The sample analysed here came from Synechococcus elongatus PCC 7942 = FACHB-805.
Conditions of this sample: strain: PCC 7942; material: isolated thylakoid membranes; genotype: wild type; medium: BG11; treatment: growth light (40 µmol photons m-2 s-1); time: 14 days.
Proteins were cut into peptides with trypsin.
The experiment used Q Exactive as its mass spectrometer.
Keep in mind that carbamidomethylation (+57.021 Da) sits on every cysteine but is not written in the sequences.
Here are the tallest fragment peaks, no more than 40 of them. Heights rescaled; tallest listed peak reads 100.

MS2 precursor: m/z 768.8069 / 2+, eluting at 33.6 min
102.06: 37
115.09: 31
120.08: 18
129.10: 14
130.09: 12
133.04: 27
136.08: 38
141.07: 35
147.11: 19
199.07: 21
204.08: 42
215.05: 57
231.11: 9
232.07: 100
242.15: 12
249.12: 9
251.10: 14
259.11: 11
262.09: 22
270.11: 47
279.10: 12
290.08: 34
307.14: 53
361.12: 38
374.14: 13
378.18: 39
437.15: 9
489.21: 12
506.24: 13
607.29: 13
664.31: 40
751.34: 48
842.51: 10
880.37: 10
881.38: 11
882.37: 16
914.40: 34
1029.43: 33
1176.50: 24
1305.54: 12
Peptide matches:
1) ACEFDYSGTQACK (secure, 99%)
Mods: only the fixed ones
Monoisotopic mass: 1535.6021 Da
Backbone bonds with an ion: 11 of 12
Organism: Synechococcus elongatus
Neutral mass: 1535.599 Da
Specificity: one end was not made by the enzyme
Order not shown by the fragments: A1-C2
Peak assignments: 102.06 immonium E, 120.08 immonium F, 129.10 y1-H2O, 130.09 y1-NH3, 133.04 immonium C(cam), 136.08 immonium Y, 147.11 y1, 204.08 a2, 232.07 b2, 251.10 int YS, 262.09 int CE-CO, 279.10 int DY, 290.08 int CE, 307.14 y2, 361.12 b3, 378.18 y3, 437.15 int CEF, 489.21 y4-NH3, 506.24 y4, 607.29 y5, 664.31 y6, 751.34 y7, 914.40 y8, 1029.43 y9, 1176.50 y10, 1305.54 y11